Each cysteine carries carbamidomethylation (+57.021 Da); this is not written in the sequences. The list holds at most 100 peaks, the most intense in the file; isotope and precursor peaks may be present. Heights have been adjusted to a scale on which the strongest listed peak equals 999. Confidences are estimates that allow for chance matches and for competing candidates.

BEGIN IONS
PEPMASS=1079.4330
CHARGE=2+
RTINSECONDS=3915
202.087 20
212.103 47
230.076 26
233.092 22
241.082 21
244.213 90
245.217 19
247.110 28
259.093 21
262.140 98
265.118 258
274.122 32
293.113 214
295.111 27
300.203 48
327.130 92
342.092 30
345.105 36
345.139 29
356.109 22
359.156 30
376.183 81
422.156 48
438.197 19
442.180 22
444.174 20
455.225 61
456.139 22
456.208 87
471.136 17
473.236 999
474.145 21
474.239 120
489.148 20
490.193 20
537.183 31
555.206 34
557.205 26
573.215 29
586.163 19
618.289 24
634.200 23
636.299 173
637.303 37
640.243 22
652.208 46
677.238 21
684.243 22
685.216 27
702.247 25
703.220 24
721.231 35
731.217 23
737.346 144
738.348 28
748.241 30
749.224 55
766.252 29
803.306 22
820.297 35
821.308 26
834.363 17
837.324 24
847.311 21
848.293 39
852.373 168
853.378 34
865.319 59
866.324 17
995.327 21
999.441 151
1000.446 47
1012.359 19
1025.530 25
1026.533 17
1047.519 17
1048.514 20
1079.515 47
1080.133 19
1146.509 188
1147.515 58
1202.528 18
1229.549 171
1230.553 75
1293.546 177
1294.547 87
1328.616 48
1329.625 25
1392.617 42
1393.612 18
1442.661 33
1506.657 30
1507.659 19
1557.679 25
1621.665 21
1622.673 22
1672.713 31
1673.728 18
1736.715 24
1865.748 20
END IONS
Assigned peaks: 262.140 y(2) +DK, 376.183 y(3) +N, 473.236 y(4) +P, 636.299 y(5) +Y, 737.346 y(6) +T, 852.373 y(7) +D, 999.441 y(8) +F, 1146.509 y(9) +F, 1293.546 y(10) +M(ox), 1392.617 y(11) +V, 1506.657 y(12) +N, 1736.715 y(14) +DD, 1865.748 y(15) +E, 293.113 b(2) +YE, 422.156 b(3) +E, 537.183 b(4) +D, 652.208 b(5) +D, 766.252 b(6) +N, 865.319 b(7) +V, 1012.359 b(8) +M(ox), 359.156 y(3)-NH3, 455.225 y(4)-H2O, 456.208 y(4)-NH3, 618.289 y(5)-H2O, 834.363 y(7)-H2O, 1229.549 y(10)-CH4SO, 1328.616 y(11)-CH4SO, 1442.661 y(12)-CH4SO, 1557.679 y(13)-CH4SO, 1672.713 y(14)-CH4SO, 634.200 b(5)-H2O, 748.241 b(6)-H2O, 749.224 b(6)-NH3, 847.311 b(7)-H2O, 848.293 b(7)-NH3, 995.327 b(8)-NH3, 265.118 a(2), 837.324 a(7), 212.103 int PN, 230.076 int DN, 241.082 int EE-H2O, 247.110 int VM(ox), 259.093 int EE, 295.111 int M(ox)F, 327.130 int PND, 345.105 int DDN, 442.180 int M(ox)FF, 444.174 int DDNV, 474.145 int EDDN, 489.148 int EEDD, 490.193 int YPND, 557.205 int M(ox)FFD, 474.239 y(4) isotope, 637.303 y(5) isotope, 738.348 y(6) isotope, 853.378 y(7) isotope, 866.324 b(7) isotope, 1000.446 y(8) isotope, 1147.515 y(9) isotope, 1230.553 y(10)-CH4SO isotope, 1294.547 y(10) isotope, 1329.625 y(11)-CH4SO isotope, 1393.612 y(11) isotope, 1507.659 y(12) isotope, 1673.728 y(14)-CH4SO isotope
Possible sequences:
#1 YEEDDNVM(ox)FFDTYPNDK 0.99
Formula: C95H128N20O36S
Monoisotopic mass: 2156.8521 Da
Explained intensity: 83%
Bonds covered: 14 of 16
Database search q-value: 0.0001
Organism: Entamoeba histolytica
Precursor neutral mass: 2156.851 Da
Order not fixed by the main ion series: Y1-E2, D16-K17

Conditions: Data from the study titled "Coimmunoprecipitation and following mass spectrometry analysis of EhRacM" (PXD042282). The origin of the sample is Entamoeba histolytica HM-1:IMSS. Sample conditions: strain: HM-1:IMSS; material: trophozoites; genotype: empty vector (pEhEx-HA mock); treatment: DSP crosslinking; medium: BIS medium; extract: anti-HA co-immunoprecipitation eluate. Proteins were subjected to digestion with trypsin. The experiment used Orbitrap Fusion Lumos as its mass spectrometer.